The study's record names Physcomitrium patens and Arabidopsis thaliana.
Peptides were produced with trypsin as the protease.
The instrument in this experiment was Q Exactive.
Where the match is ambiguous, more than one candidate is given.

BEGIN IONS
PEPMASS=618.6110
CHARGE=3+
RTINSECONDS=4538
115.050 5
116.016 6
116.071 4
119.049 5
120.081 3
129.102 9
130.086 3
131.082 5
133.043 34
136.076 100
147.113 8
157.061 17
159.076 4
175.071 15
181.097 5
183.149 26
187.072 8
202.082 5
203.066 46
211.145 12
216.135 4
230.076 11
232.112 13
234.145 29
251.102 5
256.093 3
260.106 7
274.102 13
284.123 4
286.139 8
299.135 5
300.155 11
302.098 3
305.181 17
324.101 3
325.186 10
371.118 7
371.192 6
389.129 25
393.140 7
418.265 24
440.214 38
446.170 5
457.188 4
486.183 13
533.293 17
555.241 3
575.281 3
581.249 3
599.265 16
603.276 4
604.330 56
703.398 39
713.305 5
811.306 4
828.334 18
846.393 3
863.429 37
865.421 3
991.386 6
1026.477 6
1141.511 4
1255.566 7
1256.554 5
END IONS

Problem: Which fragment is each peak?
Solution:
Y immonium	136.076
y6	604.330
b2	203.066
y7	703.398
int(DPIN)	440.214
y8	863.429
C(cam) immonium	133.043
y2	234.145
int(PI-28)	183.149
b4	389.129
y4	418.265
b8	828.334
y3	305.181
y5	533.293
b6	599.265
a2	175.071
b5	486.183
b3	274.102
int(C[+57.0215]V-28)	232.112
int(PI)	211.145
int(ND)	230.076
int(ADL)	300.155
int(PIN)	325.186
y1-18	129.102
y1	147.113
int(DA)	187.072
int(VAD)	286.139
y11	1255.566
b4-18	371.118
int(C[+57.0215]V)	260.106
int(NDY)	393.140
int(ADLA)	371.192
int(C[+57.0215]VAD)	446.170
int(ND-28)	202.082
int(AS-28)	131.082
b7	713.305
int(AS)	159.076
int(PINDY)	603.276
b8-17	811.306
y2-18	216.135
y10	1141.511
int(ADP)	284.123
int(YC[+57.0215])	324.101
b3-18	256.093
y1-17	130.086
y8-17	846.393
b6-18	581.249
int(DAD)	302.098

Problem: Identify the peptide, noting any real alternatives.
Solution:
1. SDADPINDYC[+57.0215]VADLASK: firm, 99%

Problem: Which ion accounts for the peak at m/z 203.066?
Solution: m/z 203.066 corresponds to b2, i.e. the first 2 residues (SD), charge 1+.

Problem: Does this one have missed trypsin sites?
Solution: None present.

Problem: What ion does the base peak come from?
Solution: m/z 136.076 is due to Y immonium, that is, the immonium ion of tyrosine.